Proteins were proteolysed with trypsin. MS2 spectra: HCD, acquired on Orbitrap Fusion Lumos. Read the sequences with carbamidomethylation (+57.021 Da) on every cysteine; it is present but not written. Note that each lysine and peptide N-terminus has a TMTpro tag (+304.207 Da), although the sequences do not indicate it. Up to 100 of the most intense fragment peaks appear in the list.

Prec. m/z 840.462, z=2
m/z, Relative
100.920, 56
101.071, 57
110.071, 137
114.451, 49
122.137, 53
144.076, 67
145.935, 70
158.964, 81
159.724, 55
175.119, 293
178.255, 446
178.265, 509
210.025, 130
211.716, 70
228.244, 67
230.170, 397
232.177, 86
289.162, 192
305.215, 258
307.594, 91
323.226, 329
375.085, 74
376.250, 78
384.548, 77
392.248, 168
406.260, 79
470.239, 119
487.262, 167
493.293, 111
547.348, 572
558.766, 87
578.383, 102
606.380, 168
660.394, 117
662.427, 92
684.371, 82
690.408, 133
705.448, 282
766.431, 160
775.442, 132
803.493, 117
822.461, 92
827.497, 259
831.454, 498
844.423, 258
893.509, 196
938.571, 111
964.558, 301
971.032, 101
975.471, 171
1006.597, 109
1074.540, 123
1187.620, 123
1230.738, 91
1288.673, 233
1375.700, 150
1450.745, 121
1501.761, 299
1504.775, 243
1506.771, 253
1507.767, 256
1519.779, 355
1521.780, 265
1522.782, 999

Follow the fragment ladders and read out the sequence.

The precursor sits at m/z 840.462 with charge 2+, so the neutral mass is 1678.909 Da.

From the C-terminus, the y series, with water plus one proton (19.018) as its origin:
y1 175.119: +156.101 = R
y2 289.162: +114.043 = N
y 844.423: +555.261 = residues not identified by this step
y 975.471: +131.048 = M
y 1074.540: +99.069 = V
y 1187.620: +113.080 = L/I
y 1288.673: +101.053 = T
Going from the last y ion to the whole peptide (MH+): 391.24 = S with the terminal +304.21

From the N-terminus, the b series, with one proton (1.007) as its origin:
b1 392.248: +391.241 = S with the terminal +304.21
b2 493.293: +101.045 = T
b3 606.380: +113.087 = L/I
b4 705.448: +99.068 = V
b6 893.509: +188.061 = a mass that would fit G + M, or S + T
b7 1006.597: +113.088 = L/I

From b 893.509, y 844.423 and the neutral mass: 57.01 = G
From b 1006.597, y 289.162 and the neutral mass: 385.17 = residues not identified by this step

The steps fix STLVMGL{385.17}NR, where a mass stands for residues that they leave open. Each L may be isoleucine.

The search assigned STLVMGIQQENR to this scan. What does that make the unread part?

QQE weighs 385.160, for the gap of 385.17.
Whole peptide: calculated 1678.900 Da, measured 1678.909.

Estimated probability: 0.99
Assigned peaks: 101.071 [immonium Q], 175.119 [y1], 289.162 [y2], 305.215 [tag ion], 392.248 [b1], 493.293 [b2], 578.383 [a3], 606.380 [b3], 705.448 [b4], 831.454 [p-H2O(2+)], 844.423 [y7], 893.509 [b6], 975.471 [y8], 1006.597 [b7], 1074.540 [y9], 1187.620 [y10], 1288.673 [y11]